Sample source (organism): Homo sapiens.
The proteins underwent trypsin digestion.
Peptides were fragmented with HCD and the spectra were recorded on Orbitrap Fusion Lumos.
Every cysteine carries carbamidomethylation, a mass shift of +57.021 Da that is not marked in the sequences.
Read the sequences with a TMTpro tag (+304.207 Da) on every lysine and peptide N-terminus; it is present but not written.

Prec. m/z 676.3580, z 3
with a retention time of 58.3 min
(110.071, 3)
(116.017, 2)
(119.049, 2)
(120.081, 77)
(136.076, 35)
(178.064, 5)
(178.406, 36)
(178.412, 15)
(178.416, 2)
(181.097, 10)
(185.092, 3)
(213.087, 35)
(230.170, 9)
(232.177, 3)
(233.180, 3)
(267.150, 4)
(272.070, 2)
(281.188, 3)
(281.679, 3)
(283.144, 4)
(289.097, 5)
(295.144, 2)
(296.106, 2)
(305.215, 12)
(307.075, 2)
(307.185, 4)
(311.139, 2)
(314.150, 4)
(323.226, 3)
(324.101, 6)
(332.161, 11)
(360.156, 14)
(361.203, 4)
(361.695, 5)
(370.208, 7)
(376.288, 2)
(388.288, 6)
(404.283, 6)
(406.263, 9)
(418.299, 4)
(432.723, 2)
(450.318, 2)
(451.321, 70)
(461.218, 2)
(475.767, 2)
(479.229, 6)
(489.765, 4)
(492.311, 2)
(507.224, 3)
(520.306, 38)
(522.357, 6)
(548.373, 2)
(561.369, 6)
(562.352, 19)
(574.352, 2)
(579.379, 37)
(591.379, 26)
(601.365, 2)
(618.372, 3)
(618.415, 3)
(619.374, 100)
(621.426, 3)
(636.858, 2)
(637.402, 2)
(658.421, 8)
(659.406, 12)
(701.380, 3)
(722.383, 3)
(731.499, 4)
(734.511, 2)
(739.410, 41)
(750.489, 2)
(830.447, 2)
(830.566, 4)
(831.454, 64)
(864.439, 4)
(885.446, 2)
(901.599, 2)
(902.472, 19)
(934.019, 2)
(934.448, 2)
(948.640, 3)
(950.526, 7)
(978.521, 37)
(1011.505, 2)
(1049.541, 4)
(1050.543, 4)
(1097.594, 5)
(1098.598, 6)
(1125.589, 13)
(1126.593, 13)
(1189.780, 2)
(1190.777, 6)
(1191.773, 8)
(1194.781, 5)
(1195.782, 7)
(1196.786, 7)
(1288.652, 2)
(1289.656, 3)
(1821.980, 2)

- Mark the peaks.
  451.32 y1 +K, 579.38 y2 +Q, 739.41 y3 +C, 370.21 y3(2+), 902.47 y4 +Y, 1049.54 y5 +F, 406.26 b1 +T, 520.31 b2 +N, 619.37 b3 +V, 831.45 b5 +PD, 978.52 b6 +F, 1125.59 b7 +F, 1288.65 b8 +Y, 561.37 y2-H2O, 562.35 y2-NH3, 281.68 y2-NH3(2+), 722.38 y3-NH3, 361.70 y3-NH3(2+), 885.45 y4-NH3, 601.37 b3-H2O, 492.31 a2, 591.38 a3, 950.53 a6, 1097.59 a7, 185.09 int PD-CO, 213.09 int PD, 267.15 int FF-CO, 283.14 int FY-CO, 289.10 int CQ, 295.14 int FF, 296.11 int YC-CO, 311.14 int FY, 324.10 int YC, 360.16 int PDF, 507.22 int PDFF, 120.08 immonium F, 136.08 immonium Y, 305.22 tag ion, 1050.54 y5+i, 1098.60 a7+i, 1126.59 b7+i, 1289.66 b8+i

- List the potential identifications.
  TNVPDFFYCQK (near certain, 99%)

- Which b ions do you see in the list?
  b1, b2, b3, b5, b6, b7 and b8.